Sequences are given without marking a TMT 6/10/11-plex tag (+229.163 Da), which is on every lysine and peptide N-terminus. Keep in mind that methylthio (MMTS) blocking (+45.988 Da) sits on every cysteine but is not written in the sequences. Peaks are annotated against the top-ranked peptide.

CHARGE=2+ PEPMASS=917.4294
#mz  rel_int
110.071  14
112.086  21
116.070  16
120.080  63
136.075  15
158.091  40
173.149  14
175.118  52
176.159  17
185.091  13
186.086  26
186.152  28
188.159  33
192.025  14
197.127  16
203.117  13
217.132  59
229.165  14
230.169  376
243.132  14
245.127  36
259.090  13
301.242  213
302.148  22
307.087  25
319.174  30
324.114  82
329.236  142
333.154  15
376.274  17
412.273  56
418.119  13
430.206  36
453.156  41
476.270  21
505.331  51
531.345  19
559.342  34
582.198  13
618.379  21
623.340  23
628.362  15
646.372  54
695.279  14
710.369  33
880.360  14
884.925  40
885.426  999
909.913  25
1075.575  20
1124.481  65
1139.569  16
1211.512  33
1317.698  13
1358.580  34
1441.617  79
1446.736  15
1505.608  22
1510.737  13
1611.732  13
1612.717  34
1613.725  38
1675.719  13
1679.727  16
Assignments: y1 +R 175.118 | y2 +C 324.114 | y3 +E 453.156 | y4 +E 582.198 | y5 +I 695.279 | y7 +GQ 880.360 | y9 +PF 1124.481 | y10 +S 1211.512 | y11 +F 1358.580 | y12 +M[+15.9949] 1505.608 | b1 +V 329.236 | b2 +M[+15.9949] 476.270 | b3 +F 623.340 | b4 +S 710.369 | b8 1139.569 | b11 +IEE 1510.737 | y1-NH3 158.091 | y2-NH3 307.087 | y12-CH4SO 1441.617 | b2-CH4SO 412.273 | b3-CH4SO 559.342 | b4-CH4SO 646.372 | b8-CH4SO 1075.575 | b10-CH4SO 1317.698 | b11-CH4SO 1446.736 | a1 301.242 | precursor-CH4SO++ 885.426 | int(PFG) 302.148 | int(FGQ) 333.154 | int(PFGQ) 430.206 | R-NH3 immonium 112.086 | F immonium 120.080 | cleaved tag 230.169
Leading candidate: VM[+15.9949]FSPFGQIEECR
Assignment confidence: 99%
PTMs: oxidation on M2 | Calculated mass: 1832.8462 Da | Explained intensity: 79% | Measured neutral mass: 1832.844 Da | Order not shown by the fragments: P5-F6, G7-Q8

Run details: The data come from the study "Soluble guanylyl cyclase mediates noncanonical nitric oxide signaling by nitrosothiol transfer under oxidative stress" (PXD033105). The study's record names Mus musculus and Rattus norvegicus. Protease: trypsin. MS instrument: Q Exactive HF.